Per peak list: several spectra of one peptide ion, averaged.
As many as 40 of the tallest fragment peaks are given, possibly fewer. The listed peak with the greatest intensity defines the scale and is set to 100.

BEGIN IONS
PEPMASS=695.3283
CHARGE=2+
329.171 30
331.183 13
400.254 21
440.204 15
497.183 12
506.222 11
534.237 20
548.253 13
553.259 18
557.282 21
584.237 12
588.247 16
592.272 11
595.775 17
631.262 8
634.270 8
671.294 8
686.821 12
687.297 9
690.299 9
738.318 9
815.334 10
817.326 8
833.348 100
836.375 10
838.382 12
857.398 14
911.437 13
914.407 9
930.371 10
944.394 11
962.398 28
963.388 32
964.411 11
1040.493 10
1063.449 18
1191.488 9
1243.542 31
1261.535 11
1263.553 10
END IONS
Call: KAEVEPSDGQSDK [confident]
PTMs: none
Molecular formula: C56H92N16O25
Share of listed intensity explained: 53%
Bonds covered: 7 of 12
Peak annotations: 329.171: b3 | 534.237: y5 | 557.282: b5 | 595.775: y11++ | 631.262: y12++ | 686.821: p-NH3++ | 815.334: y8-H2O | 833.348: y8 | 838.382: b8-H2O | 944.394: y9-H2O | 962.398: y9 | 963.388: y9 isotope | 1243.542: b12 | 1261.535: y12

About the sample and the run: The sample is from Zea mays. Method used for fragmentation: CID.